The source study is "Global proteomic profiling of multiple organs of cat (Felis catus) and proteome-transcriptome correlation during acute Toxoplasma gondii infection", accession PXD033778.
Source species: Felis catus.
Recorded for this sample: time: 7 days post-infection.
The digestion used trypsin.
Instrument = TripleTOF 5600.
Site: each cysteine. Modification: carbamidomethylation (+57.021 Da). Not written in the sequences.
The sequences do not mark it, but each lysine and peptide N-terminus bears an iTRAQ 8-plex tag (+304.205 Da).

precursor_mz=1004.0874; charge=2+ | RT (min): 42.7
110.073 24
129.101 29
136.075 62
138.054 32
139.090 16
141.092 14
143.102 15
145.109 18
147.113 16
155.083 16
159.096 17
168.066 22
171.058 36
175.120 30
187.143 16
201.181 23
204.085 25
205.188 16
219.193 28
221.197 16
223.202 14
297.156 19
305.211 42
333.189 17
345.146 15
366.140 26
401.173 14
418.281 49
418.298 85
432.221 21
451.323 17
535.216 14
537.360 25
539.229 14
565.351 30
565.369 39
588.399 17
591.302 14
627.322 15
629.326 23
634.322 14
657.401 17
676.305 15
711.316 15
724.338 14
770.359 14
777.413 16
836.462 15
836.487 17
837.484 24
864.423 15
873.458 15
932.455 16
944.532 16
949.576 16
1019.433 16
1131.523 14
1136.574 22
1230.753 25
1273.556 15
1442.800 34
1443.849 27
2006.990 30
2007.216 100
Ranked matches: {"LFPDAPLALEANK": "98%"}
Mods: only the fixed ones
Elemental formula: C79[13C]14H151N21[15N]2O25
Mass error: -3.0 ppm
Matched intensity: 16%
Backbone bonds with an ion: 6 of 12
Protein match: Interleukin enhancer binding factor 3 (ILF3, A0ABI7Y749)
Neutral mass: 2006.160 Da
Matched peaks:
mz,ion
418.298,b1
451.323,y1
537.360,a2
565.369,b2
949.576,y6
1230.753,y9
1442.800,b11